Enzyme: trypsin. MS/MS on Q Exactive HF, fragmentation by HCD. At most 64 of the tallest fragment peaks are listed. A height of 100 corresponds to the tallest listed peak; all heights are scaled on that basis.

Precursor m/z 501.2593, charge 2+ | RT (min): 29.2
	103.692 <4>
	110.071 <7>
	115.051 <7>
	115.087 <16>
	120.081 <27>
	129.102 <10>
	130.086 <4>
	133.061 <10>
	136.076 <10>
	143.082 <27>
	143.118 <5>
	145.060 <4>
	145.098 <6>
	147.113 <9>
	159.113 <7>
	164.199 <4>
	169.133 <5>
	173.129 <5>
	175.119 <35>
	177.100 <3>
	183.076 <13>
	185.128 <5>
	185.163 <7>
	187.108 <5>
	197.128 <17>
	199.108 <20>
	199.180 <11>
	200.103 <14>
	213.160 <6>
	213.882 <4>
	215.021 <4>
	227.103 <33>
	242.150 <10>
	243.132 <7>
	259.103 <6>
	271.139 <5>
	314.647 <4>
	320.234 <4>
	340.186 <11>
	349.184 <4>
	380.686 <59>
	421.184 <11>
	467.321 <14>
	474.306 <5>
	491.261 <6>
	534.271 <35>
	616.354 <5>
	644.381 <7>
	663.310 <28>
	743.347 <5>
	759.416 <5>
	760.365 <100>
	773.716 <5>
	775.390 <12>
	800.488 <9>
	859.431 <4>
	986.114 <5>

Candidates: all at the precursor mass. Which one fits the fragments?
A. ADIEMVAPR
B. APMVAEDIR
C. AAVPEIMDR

The answer is C. How many b and y ions does each candidate match? 1 for A, 1 for B and 9 for C.

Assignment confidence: almost certain, 99%
Explained peaks: 760.365 (y6+), 380.686 (y6++), 175.119 (y1+), 534.271 (y4+), 227.103 (int(PE)), 663.310 (y5+), 143.082 (b2+), 199.108 (int(PE-CO)), 197.128 (int(VP)), 115.087 (a2+), 340.186 (int(PEI)), 421.184 (y3+), 242.150 (b3+), 243.132 (int(EI)), 169.133 (int(VP-CO)), 743.347 (y6-NH3+), 859.431 (y7+)